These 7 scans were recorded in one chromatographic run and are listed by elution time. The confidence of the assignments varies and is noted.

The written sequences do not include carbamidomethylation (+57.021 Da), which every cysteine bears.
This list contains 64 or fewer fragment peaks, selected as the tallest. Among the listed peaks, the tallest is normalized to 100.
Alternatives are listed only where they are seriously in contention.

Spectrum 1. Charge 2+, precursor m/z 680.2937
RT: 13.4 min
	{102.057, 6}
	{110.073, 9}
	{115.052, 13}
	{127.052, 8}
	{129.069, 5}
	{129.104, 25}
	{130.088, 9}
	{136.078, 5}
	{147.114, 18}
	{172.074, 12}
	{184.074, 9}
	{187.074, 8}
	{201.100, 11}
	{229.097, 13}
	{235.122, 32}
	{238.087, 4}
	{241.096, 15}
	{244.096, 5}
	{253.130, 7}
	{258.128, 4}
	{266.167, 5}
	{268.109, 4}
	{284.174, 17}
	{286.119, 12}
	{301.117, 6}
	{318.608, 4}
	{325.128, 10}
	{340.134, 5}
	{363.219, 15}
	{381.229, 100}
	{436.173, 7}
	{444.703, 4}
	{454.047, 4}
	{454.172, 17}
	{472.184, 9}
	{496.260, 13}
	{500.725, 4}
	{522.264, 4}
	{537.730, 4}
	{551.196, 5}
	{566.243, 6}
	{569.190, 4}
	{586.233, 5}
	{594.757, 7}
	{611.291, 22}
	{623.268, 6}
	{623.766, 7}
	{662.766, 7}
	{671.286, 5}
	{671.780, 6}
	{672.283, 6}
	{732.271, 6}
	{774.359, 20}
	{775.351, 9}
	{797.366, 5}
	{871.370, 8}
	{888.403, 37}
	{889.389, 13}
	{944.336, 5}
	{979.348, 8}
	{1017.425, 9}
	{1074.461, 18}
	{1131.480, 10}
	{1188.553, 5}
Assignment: GGGGGGENYDDPHK 0.99
Error: +17.7 ppm
Intensity explained: 81%
Bond coverage: 12 of 13
Peptide ends: one end was not made by the enzyme
Ion assignments:
	{102.057, 6} [imm(E)]
	{110.073, 9} [imm(H)]
	{115.052, 13} [b2]
	{127.052, 8} [?]
	{129.069, 5} [?]
	{129.104, 25} [y1-H2O]
	{130.088, 9} [y1-NH3]
	{136.078, 5} [imm(Y)]
	{147.114, 18} [y1]
	{172.074, 12} [b3]
	{184.074, 9} [?]
	{187.074, 8} [int(GE)]
	{201.100, 11} [a4]
	{229.097, 13} [b4]
	{235.122, 32} [int(PH)]
	{238.087, 4} [?]
	{241.096, 15} [?]
	{244.096, 5} [int(EN)]
	{253.130, 7} [?]
	{258.128, 4} [?]
	{266.167, 5} [y2-H2O]
	{268.109, 4} [b5-H2O]
	{284.174, 17} [y2]
	{286.119, 12} [b5]
	{301.117, 6} [int(GEN)]
	{318.608, 4} [?]
	{325.128, 10} [b6-H2O]
	{340.134, 5} [?]
	{363.219, 15} [y3-H2O]
	{381.229, 100} [y3]
	{436.173, 7} [?]
	{444.703, 4} [y7(2+)]
	{454.047, 4} [?]
	{454.172, 17} [b7-H2O]
	{472.184, 9} [b7]
	{496.260, 13} [y4]
	{500.725, 4} [?]
	{522.264, 4} [?]
	{537.730, 4} [y9(2+)]
	{551.196, 5} [?]
	{566.243, 6} [y10(2+)]
	{569.190, 4} [?]
	{586.233, 5} [y11-NH3(2+)]
	{594.757, 7} [y11(2+)]
	{611.291, 22} [y5]
	{623.268, 6} [y12(2+)]
	{623.766, 7} [y12(2+) iso1]
	{662.766, 7} [?]
	{671.286, 5} [prec-H2O(2+)]
	{671.780, 6} [prec-NH3(2+)]
	{672.283, 6} [prec-NH3(2+) iso1]
	{732.271, 6} [b9-NH3]
	{774.359, 20} [y6]
	{775.351, 9} [?]
	{797.366, 5} [?]
	{871.370, 8} [y7-NH3]
	{888.403, 37} [y7]
	{889.389, 13} [?]
	{944.336, 5} [?]
	{979.348, 8} [b11]
	{1017.425, 9} [y8]
	{1074.461, 18} [y9]
	{1131.480, 10} [y10]
	{1188.553, 5} [?]

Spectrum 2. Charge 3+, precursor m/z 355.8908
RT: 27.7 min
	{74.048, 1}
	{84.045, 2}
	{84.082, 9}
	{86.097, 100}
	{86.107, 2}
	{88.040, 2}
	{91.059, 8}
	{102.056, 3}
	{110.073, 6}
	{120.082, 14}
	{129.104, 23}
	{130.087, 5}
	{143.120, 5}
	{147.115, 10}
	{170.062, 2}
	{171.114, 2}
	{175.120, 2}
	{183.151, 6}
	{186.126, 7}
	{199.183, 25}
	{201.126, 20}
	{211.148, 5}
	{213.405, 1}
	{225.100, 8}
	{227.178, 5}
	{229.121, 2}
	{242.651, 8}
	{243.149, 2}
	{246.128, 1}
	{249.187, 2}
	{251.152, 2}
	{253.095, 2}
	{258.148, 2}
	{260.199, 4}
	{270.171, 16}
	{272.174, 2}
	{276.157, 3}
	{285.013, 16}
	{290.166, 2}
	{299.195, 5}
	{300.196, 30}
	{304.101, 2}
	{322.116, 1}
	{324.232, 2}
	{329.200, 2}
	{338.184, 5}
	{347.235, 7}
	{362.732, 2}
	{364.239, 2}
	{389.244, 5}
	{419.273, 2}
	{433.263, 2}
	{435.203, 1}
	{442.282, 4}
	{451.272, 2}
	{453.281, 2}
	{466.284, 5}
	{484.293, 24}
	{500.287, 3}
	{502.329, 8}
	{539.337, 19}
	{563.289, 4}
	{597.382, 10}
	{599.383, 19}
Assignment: DLLGKPLGPR 0.75
Ion assignments:
	{74.048, 1} [?]
	{84.045, 2} [?]
	{84.082, 9} [imm(K-NH3)]
	{86.097, 100} [imm(L/I)]
	{86.107, 2} [?]
	{88.040, 2} [a1]
	{91.059, 8} [?]
	{102.056, 3} [?]
	{110.073, 6} [?]
	{120.082, 14} [?]
	{129.104, 23} [?]
	{130.087, 5} [?]
	{143.120, 5} [?]
	{147.115, 10} [?]
	{170.062, 2} [?]
	{171.114, 2} [?]
	{175.120, 2} [y1]
	{183.151, 6} [?]
	{186.126, 7} [?]
	{199.183, 25} [?]
	{201.126, 20} [a2]
	{211.148, 5} [?]
	{213.405, 1} [?]
	{225.100, 8} [?]
	{227.178, 5} [?]
	{229.121, 2} [b2]
	{242.651, 8} [?]
	{243.149, 2} [?]
	{246.128, 1} [?]
	{249.187, 2} [?]
	{251.152, 2} [?]
	{253.095, 2} [?]
	{258.148, 2} [?]
	{260.199, 4} [?]
	{270.171, 16} [y5(2+)]
	{272.174, 2} [y2]
	{276.157, 3} [?]
	{285.013, 16} [?]
	{290.166, 2} [?]
	{299.195, 5} [?]
	{300.196, 30} [?]
	{304.101, 2} [?]
	{322.116, 1} [?]
	{324.232, 2} [?]
	{329.200, 2} [y3]
	{338.184, 5} [?]
	{347.235, 7} [?]
	{362.732, 2} [y7(2+)]
	{364.239, 2} [?]
	{389.244, 5} [?]
	{419.273, 2} [y8(2+)]
	{433.263, 2} [?]
	{435.203, 1} [?]
	{442.282, 4} [y4]
	{451.272, 2} [?]
	{453.281, 2} [?]
	{466.284, 5} [?]
	{484.293, 24} [?]
	{500.287, 3} [?]
	{502.329, 8} [?]
	{539.337, 19} [y5]
	{563.289, 4} [?]
	{597.382, 10} [?]
	{599.383, 19} [?]

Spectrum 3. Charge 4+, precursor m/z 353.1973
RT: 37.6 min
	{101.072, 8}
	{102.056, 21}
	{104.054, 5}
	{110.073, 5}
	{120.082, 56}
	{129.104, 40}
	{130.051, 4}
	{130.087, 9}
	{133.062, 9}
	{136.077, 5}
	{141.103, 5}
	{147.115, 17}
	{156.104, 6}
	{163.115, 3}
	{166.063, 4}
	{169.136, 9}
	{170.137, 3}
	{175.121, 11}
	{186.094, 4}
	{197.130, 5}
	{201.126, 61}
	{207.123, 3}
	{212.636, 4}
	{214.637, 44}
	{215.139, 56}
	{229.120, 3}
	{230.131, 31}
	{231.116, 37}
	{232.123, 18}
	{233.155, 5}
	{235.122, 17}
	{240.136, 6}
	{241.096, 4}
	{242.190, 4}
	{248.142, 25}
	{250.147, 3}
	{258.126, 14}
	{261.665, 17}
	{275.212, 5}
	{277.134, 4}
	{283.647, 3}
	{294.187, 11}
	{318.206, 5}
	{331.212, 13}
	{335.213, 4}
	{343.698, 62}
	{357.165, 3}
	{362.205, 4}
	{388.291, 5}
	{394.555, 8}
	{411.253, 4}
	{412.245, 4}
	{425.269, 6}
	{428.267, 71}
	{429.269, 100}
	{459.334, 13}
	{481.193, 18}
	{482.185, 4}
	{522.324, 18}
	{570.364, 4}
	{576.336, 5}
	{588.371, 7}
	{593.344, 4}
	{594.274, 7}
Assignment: DIPHMDIEALKK 0.98
Error: +15.3 ppm
Intensity explained: 24%
Bond coverage: 9 of 11
Peptide ends: one end was not made by the enzyme
Ion assignments:
	{101.072, 8} [?]
	{102.056, 21} [imm(E)]
	{104.054, 5} [imm(M)]
	{110.073, 5} [imm(H)]
	{120.082, 56} [?]
	{129.104, 40} [y1-H2O]
	{130.051, 4} [?]
	{130.087, 9} [y1-NH3]
	{133.062, 9} [?]
	{136.077, 5} [?]
	{141.103, 5} [?]
	{147.115, 17} [y1]
	{156.104, 6} [?]
	{163.115, 3} [?]
	{166.063, 4} [?]
	{169.136, 9} [?]
	{170.137, 3} [?]
	{175.121, 11} [?]
	{186.094, 4} [?]
	{197.130, 5} [?]
	{201.126, 61} [a2]
	{207.123, 3} [?]
	{212.636, 4} [?]
	{214.637, 44} [?]
	{215.139, 56} [?]
	{229.120, 3} [b2]
	{230.131, 31} [?]
	{231.116, 37} [?]
	{232.123, 18} [b4(2+)]
	{233.155, 5} [?]
	{235.122, 17} [?]
	{240.136, 6} [?]
	{241.096, 4} [?]
	{242.190, 4} [?]
	{248.142, 25} [?]
	{250.147, 3} [?]
	{258.126, 14} [?]
	{261.665, 17} [?]
	{275.212, 5} [y2]
	{277.134, 4} [?]
	{283.647, 3} [?]
	{294.187, 11} [?]
	{318.206, 5} [?]
	{331.212, 13} [?]
	{335.213, 4} [?]
	{343.698, 62} [?]
	{357.165, 3} [?]
	{362.205, 4} [y9(3+)]
	{388.291, 5} [y3]
	{394.555, 8} [y10(3+)]
	{411.253, 4} [?]
	{412.245, 4} [?]
	{425.269, 6} [?]
	{428.267, 71} [?]
	{429.269, 100} [?]
	{459.334, 13} [y4]
	{481.193, 18} [?]
	{482.185, 4} [?]
	{522.324, 18} [?]
	{570.364, 4} [y5-H2O]
	{576.336, 5} [?]
	{588.371, 7} [y5]
	{593.344, 4} [?]
	{594.274, 7} [b5]

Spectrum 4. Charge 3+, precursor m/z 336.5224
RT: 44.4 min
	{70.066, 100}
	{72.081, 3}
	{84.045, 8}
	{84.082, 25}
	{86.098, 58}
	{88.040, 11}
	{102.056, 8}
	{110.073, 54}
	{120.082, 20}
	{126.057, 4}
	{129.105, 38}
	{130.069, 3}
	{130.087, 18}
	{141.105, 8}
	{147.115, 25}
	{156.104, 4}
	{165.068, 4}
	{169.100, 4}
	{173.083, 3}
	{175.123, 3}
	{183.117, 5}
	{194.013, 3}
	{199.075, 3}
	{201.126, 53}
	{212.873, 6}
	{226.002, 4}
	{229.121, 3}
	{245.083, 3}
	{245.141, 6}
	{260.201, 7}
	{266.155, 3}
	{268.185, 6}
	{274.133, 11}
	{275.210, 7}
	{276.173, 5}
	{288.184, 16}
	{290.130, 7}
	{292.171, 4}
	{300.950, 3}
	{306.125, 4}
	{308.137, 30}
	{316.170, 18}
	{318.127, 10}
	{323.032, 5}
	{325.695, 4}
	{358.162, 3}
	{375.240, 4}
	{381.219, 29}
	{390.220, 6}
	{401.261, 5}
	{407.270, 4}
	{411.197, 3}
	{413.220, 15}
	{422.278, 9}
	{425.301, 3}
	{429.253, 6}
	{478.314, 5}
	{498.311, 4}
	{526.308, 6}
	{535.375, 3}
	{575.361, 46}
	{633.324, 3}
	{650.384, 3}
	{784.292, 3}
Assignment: DIEDLFKK 0.85 / DLEDIFKK 0.10
I/L variants: identical fragment masses.
Error: +11.7 ppm
Intensity explained: 37%
Bond coverage: 6 of 7
Peptide ends: one end was not made by the enzyme
Ion assignments (top candidate):
	{70.066, 100} [?]
	{72.081, 3} [?]
	{84.045, 8} [imm(E-H2O)]
	{84.082, 25} [imm(K-NH3)]
	{86.098, 58} [imm(L/I)]
	{88.040, 11} [a1]
	{102.056, 8} [imm(E)]
	{110.073, 54} [?]
	{120.082, 20} [imm(F)]
	{126.057, 4} [?]
	{129.105, 38} [?]
	{130.069, 3} [?]
	{130.087, 18} [y1-NH3]
	{141.105, 8} [?]
	{147.115, 25} [y1]
	{156.104, 4} [?]
	{165.068, 4} [?]
	{169.100, 4} [?]
	{173.083, 3} [?]
	{175.123, 3} [?]
	{183.117, 5} [?]
	{194.013, 3} [?]
	{199.075, 3} [?]
	{201.126, 53} [a2]
	{212.873, 6} [?]
	{226.002, 4} [?]
	{229.121, 3} [b2]
	{245.083, 3} [?]
	{245.141, 6} [?]
	{260.201, 7} [?]
	{266.155, 3} [?]
	{268.185, 6} [y4(2+)]
	{274.133, 11} [?]
	{275.210, 7} [y2]
	{276.173, 5} [?]
	{288.184, 16} [?]
	{290.130, 7} [?]
	{292.171, 4} [?]
	{300.950, 3} [?]
	{306.125, 4} [?]
	{308.137, 30} [?]
	{316.170, 18} [?]
	{318.127, 10} [?]
	{323.032, 5} [?]
	{325.695, 4} [y5(2+)]
	{358.162, 3} [b3]
	{375.240, 4} [?]
	{381.219, 29} [y6-H2O(2+)]
	{390.220, 6} [y6(2+)]
	{401.261, 5} [?]
	{407.270, 4} [?]
	{411.197, 3} [?]
	{413.220, 15} [?]
	{422.278, 9} [y3]
	{425.301, 3} [?]
	{429.253, 6} [?]
	{478.314, 5} [?]
	{498.311, 4} [?]
	{526.308, 6} [?]
	{535.375, 3} [?]
	{575.361, 46} [?]
	{633.324, 3} [?]
	{650.384, 3} [y5]
	{784.292, 3} [?]

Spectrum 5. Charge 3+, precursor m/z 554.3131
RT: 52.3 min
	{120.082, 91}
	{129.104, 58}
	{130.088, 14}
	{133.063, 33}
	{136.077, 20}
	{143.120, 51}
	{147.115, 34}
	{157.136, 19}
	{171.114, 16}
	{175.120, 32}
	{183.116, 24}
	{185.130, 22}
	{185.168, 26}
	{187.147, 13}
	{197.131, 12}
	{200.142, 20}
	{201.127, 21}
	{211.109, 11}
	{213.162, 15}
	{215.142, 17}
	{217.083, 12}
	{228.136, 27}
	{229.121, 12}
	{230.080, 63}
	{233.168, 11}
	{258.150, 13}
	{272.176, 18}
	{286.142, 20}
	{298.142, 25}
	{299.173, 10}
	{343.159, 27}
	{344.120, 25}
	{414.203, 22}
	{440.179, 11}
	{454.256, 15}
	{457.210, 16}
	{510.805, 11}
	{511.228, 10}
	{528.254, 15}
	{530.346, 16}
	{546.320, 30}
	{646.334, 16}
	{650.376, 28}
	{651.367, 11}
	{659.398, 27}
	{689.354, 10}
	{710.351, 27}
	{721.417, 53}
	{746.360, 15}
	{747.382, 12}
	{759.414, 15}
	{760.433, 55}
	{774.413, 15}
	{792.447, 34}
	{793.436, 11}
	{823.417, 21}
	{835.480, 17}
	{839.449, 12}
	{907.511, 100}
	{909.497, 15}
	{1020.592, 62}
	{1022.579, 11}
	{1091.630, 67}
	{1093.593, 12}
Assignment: INDNIAIFTEVQKR 0.99
Error: +13.9 ppm
Intensity explained: 44%
Bond coverage: 11 of 13
Peptide ends: one end was not made by the enzyme
Ion assignments:
	{120.082, 91} [imm(F)]
	{129.104, 58} [?]
	{130.088, 14} [?]
	{133.063, 33} [?]
	{136.077, 20} [?]
	{143.120, 51} [?]
	{147.115, 34} [?]
	{157.136, 19} [?]
	{171.114, 16} [?]
	{175.120, 32} [y1]
	{183.116, 24} [?]
	{185.130, 22} [?]
	{185.168, 26} [?]
	{187.147, 13} [?]
	{197.131, 12} [?]
	{200.142, 20} [a2]
	{201.127, 21} [?]
	{211.109, 11} [b2-NH3]
	{213.162, 15} [?]
	{215.142, 17} [?]
	{217.083, 12} [?]
	{228.136, 27} [b2]
	{229.121, 12} [?]
	{230.080, 63} [?]
	{233.168, 11} [?]
	{258.150, 13} [?]
	{272.176, 18} [?]
	{286.142, 20} [?]
	{298.142, 25} [?]
	{299.173, 10} [int(NIA)]
	{343.159, 27} [b3]
	{344.120, 25} [int(NDN)]
	{414.203, 22} [int(DNIA)]
	{440.179, 11} [b4-NH3]
	{454.256, 15} [y7(2+)]
	{457.210, 16} [b4]
	{510.805, 11} [y8(2+)]
	{511.228, 10} [?]
	{528.254, 15} [?]
	{530.346, 16} [y4]
	{546.320, 30} [y9(2+)]
	{646.334, 16} [?]
	{650.376, 28} [?]
	{651.367, 11} [y11-NH3(2+)]
	{659.398, 27} [y5]
	{689.354, 10} [?]
	{710.351, 27} [?]
	{721.417, 53} [?]
	{746.360, 15} [?]
	{747.382, 12} [?]
	{759.414, 15} [?]
	{760.433, 55} [y6]
	{774.413, 15} [y13(2+)]
	{792.447, 34} [?]
	{793.436, 11} [?]
	{823.417, 21} [?]
	{835.480, 17} [?]
	{839.449, 12} [?]
	{907.511, 100} [y7]
	{909.497, 15} [?]
	{1020.592, 62} [y8]
	{1022.579, 11} [?]
	{1091.630, 67} [y9]
	{1093.593, 12} [?]

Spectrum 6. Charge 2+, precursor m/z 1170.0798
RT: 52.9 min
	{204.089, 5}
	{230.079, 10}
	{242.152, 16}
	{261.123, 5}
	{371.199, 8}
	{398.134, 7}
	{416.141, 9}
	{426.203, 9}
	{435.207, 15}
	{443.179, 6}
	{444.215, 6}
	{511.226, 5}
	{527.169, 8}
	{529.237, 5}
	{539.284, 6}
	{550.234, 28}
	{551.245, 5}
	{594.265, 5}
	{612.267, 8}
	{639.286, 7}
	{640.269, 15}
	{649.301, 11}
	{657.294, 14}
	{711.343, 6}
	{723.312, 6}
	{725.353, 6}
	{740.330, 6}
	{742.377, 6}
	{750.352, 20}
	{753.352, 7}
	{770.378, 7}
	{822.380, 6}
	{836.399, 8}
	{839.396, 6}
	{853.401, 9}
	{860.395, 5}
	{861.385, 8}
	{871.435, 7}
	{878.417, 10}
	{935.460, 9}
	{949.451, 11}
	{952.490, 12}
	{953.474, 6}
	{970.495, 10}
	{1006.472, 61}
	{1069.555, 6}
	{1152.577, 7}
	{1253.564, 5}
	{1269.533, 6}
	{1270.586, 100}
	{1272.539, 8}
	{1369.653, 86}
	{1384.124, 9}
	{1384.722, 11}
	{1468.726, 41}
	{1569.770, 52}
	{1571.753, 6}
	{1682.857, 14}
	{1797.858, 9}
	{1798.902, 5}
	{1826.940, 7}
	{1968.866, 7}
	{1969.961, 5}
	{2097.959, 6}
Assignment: QLSDGIQELQQSLNQDFHQ(-17.03)K 0.25
Ion assignments:
	{204.089, 5} [?]
	{230.079, 10} [?]
	{242.152, 16} [b2]
	{261.123, 5} [?]
	{371.199, 8} [?]
	{398.134, 7} [?]
	{416.141, 9} [?]
	{426.203, 9} [b4-H2O]
	{435.207, 15} [?]
	{443.179, 6} [?]
	{444.215, 6} [b4]
	{511.226, 5} [?]
	{527.169, 8} [?]
	{529.237, 5} [?]
	{539.284, 6} [?]
	{550.234, 28} [?]
	{551.245, 5} [?]
	{594.265, 5} [?]
	{612.267, 8} [?]
	{639.286, 7} [y5-H2O]
	{640.269, 15} [y5-NH3]
	{649.301, 11} [?]
	{657.294, 14} [y5]
	{711.343, 6} [?]
	{723.312, 6} [?]
	{725.353, 6} [b7-NH3]
	{740.330, 6} [?]
	{742.377, 6} [b7]
	{750.352, 20} [?]
	{753.352, 7} [?]
	{770.378, 7} [?]
	{822.380, 6} [?]
	{836.399, 8} [?]
	{839.396, 6} [?]
	{853.401, 9} [b8-H2O]
	{860.395, 5} [?]
	{861.385, 8} [?]
	{871.435, 7} [b8]
	{878.417, 10} [?]
	{935.460, 9} [?]
	{949.451, 11} [?]
	{952.490, 12} [?]
	{953.474, 6} [?]
	{970.495, 10} [?]
	{1006.472, 61} [?]
	{1069.555, 6} [?]
	{1152.577, 7} [?]
	{1253.564, 5} [?]
	{1269.533, 6} [?]
	{1270.586, 100} [?]
	{1272.539, 8} [?]
	{1369.653, 86} [?]
	{1384.124, 9} [?]
	{1384.722, 11} [?]
	{1468.726, 41} [y12]
	{1569.770, 52} [?]
	{1571.753, 6} [?]
	{1682.857, 14} [b15]
	{1797.858, 9} [b16]
	{1798.902, 5} [?]
	{1826.940, 7} [?]
	{1968.866, 7} [?]
	{1969.961, 5} [?]
	{2097.959, 6} [y18]

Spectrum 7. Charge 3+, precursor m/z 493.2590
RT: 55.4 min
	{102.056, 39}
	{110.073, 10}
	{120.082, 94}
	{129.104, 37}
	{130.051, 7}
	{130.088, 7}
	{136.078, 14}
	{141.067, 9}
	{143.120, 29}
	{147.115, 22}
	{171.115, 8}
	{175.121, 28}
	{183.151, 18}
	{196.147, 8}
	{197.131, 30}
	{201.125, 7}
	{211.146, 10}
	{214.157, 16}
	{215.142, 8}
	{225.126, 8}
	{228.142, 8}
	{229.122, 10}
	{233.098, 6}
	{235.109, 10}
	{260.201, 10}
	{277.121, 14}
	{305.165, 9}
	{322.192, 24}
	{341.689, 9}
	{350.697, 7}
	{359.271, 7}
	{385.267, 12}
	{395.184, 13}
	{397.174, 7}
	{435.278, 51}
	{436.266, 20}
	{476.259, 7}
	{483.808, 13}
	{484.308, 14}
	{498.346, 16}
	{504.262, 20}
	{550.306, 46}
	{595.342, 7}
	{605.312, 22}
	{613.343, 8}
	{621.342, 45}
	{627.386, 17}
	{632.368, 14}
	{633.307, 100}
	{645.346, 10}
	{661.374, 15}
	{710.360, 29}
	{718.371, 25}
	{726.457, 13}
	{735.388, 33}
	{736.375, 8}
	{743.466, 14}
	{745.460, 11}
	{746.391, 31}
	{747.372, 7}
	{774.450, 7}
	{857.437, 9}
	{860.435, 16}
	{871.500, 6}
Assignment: no reliable match

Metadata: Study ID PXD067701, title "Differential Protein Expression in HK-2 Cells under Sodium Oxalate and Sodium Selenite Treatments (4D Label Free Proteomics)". Sample organism: Homo sapiens. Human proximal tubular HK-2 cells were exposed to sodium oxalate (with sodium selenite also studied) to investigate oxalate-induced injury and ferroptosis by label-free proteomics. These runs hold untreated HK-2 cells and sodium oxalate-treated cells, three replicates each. Sample conditions: strain: HK-2; material: cells. The peptides come from proteins digested with trypsin. Acquisition: HCD on Q Exactive.